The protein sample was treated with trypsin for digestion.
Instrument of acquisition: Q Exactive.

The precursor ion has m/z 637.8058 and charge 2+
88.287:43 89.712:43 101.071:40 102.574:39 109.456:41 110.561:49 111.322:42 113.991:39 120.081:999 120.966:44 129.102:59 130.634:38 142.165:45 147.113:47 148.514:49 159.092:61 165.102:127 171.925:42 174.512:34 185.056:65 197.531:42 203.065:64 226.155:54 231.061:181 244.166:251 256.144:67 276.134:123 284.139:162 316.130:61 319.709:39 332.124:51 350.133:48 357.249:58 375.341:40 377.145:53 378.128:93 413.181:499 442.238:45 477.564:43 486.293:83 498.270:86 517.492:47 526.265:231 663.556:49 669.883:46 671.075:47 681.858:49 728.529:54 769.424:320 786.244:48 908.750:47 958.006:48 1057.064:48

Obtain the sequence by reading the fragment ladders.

The 2+ precursor at m/z 637.8058 corresponds to a neutral mass of 1273.597 Da.

Beginning at water plus a proton (19.018), read the y ions from the C-terminus:
y1 147.113: +128.095 = K
y2 244.166: +97.053 = P
y3 357.249: +113.083 = L/I
y4 486.293: +129.044 = E
y6 769.424: +283.131 = a gap that could be P + W
Remaining mass between the last y ion and MH+: 505.18 = residues not identified by this step

b ladder as read from the N-terminus, with a proton (1.007) as the base:
b2 231.061: +230.054 = maybe D + D
b3 378.128: +147.067 = F

From b 378.128, y 769.424 and the neutral mass: 128.06 = Q

Together the steps give <gap 230.054>FQ<gap 283.131>ELPK, with each open stretch written as its mass. Leu and Ile weigh the same, so both are written L.

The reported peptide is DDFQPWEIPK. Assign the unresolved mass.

230.054 Da is DD, whose residues add up to 230.054.
283.131 Da is PW, whose residues add up to 283.132.
Calculated mass 1273.598 Da; observed 1273.597 Da.

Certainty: 99%
Explained peaks: 101.071 = immonium Q, 120.081 = immonium F, 129.102 = y1-H2O, 147.113 = y1, 159.092 = immonium W, 203.065 = a2, 226.155 = y2-H2O, 231.061 = b2, 244.166 = y2, 256.144 = internal-PW-CO, 276.134 = internal-FQ, 284.139 = internal-PW, 316.130 = internal-WE, 350.133 = a3, 357.249 = y3, 378.128 = b3, 413.181 = internal-PWE, 486.293 = y4, 526.265 = internal-PWEI, 769.424 = y6